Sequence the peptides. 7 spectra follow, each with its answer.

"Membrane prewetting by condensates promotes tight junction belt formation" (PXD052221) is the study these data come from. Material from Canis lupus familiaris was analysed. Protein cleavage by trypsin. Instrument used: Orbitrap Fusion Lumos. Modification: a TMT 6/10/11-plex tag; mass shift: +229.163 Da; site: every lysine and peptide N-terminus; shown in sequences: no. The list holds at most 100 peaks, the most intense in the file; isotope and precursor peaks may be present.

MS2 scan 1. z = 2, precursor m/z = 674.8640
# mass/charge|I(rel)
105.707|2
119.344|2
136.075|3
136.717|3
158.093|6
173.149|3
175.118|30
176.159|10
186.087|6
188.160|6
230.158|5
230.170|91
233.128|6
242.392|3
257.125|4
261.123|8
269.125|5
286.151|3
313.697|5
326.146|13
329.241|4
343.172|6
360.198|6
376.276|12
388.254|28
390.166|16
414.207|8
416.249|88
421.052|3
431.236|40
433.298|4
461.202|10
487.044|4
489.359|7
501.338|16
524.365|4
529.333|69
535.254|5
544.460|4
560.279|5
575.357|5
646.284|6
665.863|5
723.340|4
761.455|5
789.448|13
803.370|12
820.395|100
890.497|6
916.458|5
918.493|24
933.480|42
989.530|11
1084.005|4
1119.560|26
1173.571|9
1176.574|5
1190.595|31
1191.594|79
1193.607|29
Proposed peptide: WLPYEAGQR
Probability correct: 99%
Competing matches: none
Modified residues: only the fixed ones | Monoisotopic mass: 1347.7138 Da | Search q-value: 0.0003
What each peak is:
y1 175.118
y3 360.198
y4 431.236
y5 560.279
y6 723.340
y7 820.395
y8 933.480
b1 416.249
b2 529.333
b4 789.448
b5 918.493
b6 989.530
y1-NH3 158.093
y2-NH3 286.151
y3-NH3 343.172
y4-NH3 414.207
y7-NH3 803.370
y8-NH3 916.458
a1 388.254
a2 501.338
a4 761.455
a5 890.497
parent-H2O(2+) 665.863
internal GQ 186.087
internal PY-CO 233.128
internal AGQ 257.125
internal PY 261.123
internal PYE 390.166
internal PYEA 461.202
internal PYEAGQ 646.284
immonium Y 136.075
whole tag 230.170

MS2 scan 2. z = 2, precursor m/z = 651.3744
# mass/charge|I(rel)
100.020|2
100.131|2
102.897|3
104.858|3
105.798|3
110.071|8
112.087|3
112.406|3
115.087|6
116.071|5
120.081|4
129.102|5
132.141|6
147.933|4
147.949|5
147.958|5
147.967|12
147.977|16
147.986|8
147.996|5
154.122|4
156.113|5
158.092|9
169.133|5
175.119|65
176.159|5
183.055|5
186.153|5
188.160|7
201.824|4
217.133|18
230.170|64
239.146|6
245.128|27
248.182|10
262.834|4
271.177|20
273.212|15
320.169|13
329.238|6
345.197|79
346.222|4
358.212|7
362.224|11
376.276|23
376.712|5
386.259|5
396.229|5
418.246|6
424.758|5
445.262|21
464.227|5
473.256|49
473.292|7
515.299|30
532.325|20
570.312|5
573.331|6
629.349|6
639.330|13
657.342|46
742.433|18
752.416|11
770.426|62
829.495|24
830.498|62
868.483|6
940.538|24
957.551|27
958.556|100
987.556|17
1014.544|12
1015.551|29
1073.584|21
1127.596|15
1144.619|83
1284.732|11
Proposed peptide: DQPSLPFIR
Probability correct: 99%
Competing matches: none
Modified residues: only the fixed ones | Monoisotopic mass: 1300.7342 Da | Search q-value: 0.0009
What each peak is:
y1 175.119
y4 532.325
y7 829.495
y8 957.551
b1 345.197
b2 473.256
b3 570.312
b4 657.342
b5 770.426
b7 1014.544
y1-NH3 158.092
y2-NH3 271.177
y3-NH3 418.246
y4-NH3 515.299
y6-NH3(2+) 358.212
b4-H2O 639.330
b5-H2O 752.416
a2 445.262
a4 629.349
a5 742.433
internal PF-CO 217.133
internal PF 245.128
immonium R-NH3 112.087
immonium F 120.081
whole tag 230.170

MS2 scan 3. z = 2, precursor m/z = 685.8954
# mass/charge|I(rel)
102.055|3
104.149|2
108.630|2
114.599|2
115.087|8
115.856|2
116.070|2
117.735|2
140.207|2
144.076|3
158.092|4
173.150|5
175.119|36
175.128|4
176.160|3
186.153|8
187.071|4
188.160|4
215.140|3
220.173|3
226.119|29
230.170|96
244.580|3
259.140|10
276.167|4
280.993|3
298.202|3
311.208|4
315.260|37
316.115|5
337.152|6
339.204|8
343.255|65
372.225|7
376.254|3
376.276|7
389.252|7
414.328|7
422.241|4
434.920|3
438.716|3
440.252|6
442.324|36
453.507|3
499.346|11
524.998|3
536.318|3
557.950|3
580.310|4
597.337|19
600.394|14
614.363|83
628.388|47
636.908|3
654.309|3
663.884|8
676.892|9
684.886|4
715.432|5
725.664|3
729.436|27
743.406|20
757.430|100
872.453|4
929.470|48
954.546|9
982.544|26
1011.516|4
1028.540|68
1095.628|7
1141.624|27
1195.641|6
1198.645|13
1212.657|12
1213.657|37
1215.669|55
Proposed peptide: LVGEEPQLTR
Probability correct: 99%
Competing matches: none
Modified residues: only the fixed ones | Monoisotopic mass: 1369.7768 Da | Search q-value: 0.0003
What each peak is:
y1 175.119
y2 276.167
y3 389.252
y5 614.363
y6 743.406
y7 872.453
y8 929.470
y9 1028.540
b1 343.255
b2 442.324
b3 499.346
b4 628.388
b5 757.430
b7 982.544
b8 1095.628
y1-NH3 158.092
y2-NH3 259.140
y3-NH3 372.225
y5-NH3 597.337
y9-NH3 1011.516
a1 315.260
a2 414.328
a4 600.394
a5 729.436
a7 954.546
parent-H2O(2+) 676.892
internal GE 187.071
internal LT 215.140
internal PQ 226.119
internal GEE 316.115
internal PQL 339.204
internal PQLT 440.252
immonium E 102.055
whole tag 230.170

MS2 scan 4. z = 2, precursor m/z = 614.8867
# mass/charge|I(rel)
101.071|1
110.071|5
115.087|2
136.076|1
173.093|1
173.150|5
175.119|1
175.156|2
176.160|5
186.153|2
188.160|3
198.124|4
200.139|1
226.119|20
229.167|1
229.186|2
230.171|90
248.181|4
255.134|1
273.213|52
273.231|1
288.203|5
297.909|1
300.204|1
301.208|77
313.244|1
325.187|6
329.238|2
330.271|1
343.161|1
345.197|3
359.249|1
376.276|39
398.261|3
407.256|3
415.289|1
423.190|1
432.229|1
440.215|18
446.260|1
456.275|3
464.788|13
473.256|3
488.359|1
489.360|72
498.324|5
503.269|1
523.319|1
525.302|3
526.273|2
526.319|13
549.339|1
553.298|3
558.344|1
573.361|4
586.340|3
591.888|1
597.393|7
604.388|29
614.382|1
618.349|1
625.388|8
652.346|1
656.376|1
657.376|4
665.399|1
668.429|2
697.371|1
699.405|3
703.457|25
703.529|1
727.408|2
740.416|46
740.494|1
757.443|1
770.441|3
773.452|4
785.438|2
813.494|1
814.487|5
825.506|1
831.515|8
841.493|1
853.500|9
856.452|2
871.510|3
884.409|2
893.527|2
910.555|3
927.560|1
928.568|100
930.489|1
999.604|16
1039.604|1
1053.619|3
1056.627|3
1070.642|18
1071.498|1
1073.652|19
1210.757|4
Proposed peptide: APQVDIK
Probability correct: 99%
Competing matches: none
Modified residues: only the fixed ones | Monoisotopic mass: 1227.7593 Da | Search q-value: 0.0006
What each peak is:
y1 376.276
y2 489.360
y3 604.388
y4 703.457
y5 831.515
y6 928.568
y6(2+) 464.788
b1 301.208
b2 398.261
b3 526.319
b4 625.388
b5 740.416
b6 853.500
y1-NH3 359.249
y5-NH3 814.487
y5-H2O(2+) 407.256
y6-H2O 910.555
y6-NH3(2+) 456.275
a1 273.213
a3 498.324
a4 597.393
a6 825.506
internal PQ-CO 198.124
internal PQ 226.119
internal PQV 325.187
internal QVD 343.161
internal PQVD 440.215
internal PQVDI 553.298
immonium Q 101.071
whole tag 230.171

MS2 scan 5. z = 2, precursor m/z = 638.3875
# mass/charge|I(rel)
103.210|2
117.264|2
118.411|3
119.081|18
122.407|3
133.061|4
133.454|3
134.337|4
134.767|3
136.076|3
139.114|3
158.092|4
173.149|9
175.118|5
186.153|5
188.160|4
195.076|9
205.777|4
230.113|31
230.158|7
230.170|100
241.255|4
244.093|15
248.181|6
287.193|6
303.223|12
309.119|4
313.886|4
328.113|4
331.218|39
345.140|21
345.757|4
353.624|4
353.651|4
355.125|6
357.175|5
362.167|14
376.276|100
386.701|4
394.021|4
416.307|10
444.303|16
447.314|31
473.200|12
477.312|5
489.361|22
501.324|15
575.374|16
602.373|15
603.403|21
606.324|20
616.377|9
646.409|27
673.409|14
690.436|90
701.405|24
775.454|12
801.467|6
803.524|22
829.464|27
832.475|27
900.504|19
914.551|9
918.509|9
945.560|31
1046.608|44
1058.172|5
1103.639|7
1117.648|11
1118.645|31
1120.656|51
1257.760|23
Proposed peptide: TLGEAQAK
Probability correct: 99%
Competing matches: none
Modified residues: only the fixed ones | Monoisotopic mass: 1274.7600 Da | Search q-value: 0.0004
What each peak is:
y1 376.276
y2 447.314
y3 575.374
y4 646.409
y5 775.454
y6 832.475
y7 945.560
b1 331.218
b2 444.303
b3 501.324
b5 701.405
b6 829.464
b7 900.504
a1 303.223
a2 416.307
a5 673.409
a6 801.467
whole tag 230.170

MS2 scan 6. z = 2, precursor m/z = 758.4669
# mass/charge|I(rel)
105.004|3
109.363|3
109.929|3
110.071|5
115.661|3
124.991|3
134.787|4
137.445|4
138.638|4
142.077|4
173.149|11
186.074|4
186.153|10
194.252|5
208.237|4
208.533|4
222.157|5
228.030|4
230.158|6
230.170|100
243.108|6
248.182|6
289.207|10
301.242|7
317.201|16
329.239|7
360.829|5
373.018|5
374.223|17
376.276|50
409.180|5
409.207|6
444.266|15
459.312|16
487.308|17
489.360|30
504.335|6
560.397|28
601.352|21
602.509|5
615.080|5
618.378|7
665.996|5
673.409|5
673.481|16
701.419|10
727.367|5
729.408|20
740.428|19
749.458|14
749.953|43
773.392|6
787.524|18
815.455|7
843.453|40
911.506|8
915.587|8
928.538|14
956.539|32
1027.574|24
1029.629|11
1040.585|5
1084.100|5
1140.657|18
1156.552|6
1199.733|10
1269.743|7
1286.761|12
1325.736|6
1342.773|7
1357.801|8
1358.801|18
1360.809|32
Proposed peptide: SGLNQNLALK
Probability correct: 99%
Competing matches: none
Modified residues: only the fixed ones | Monoisotopic mass: 1514.9186 Da | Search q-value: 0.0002
What each peak is:
y1 376.276
y2 489.360
y3 560.397
y4 673.481
y5 787.524
y6 915.587
y7 1029.629
y9 1199.733
b1 317.201
b2 374.223
b3 487.308
b4 601.352
b5 729.408
b6 843.453
b7 956.539
b8 1027.574
b9 1140.657
a1 289.207
a3 459.312
a5 701.419
a6 815.455
a7 928.538
parent-H2O(2+) 749.458
parent-NH3(2+) 749.953
internal NQ 243.108
whole tag 230.170

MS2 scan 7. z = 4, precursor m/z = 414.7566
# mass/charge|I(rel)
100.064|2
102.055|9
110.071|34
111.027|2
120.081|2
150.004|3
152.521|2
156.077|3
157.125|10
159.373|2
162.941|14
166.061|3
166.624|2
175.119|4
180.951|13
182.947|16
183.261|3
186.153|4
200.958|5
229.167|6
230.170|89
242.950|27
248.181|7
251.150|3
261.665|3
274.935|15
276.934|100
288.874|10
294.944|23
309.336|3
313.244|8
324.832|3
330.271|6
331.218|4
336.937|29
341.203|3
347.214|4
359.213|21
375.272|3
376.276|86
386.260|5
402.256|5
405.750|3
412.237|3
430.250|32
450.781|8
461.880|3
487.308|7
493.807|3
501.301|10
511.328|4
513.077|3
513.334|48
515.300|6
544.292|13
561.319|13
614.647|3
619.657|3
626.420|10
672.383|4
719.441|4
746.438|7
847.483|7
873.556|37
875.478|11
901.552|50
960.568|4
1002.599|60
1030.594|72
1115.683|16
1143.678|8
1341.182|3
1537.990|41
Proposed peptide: EANKEIHK
Probability correct: 99%
Competing matches: none
Modified residues: only the fixed ones | Monoisotopic mass: 1654.9975 Da | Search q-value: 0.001
What each peak is:
y1 376.276
y2 513.334
y3 626.420
b1 359.213
b2 430.250
b3 544.292
b4 901.552
b5 1030.594
b6 1143.678
b2-H2O 412.237
a1 331.218
a2 402.256
a4 873.556
a5 1002.599
a6 1115.683
internal ANKE 672.383
immonium E 102.055
immonium H 110.071
whole tag 230.170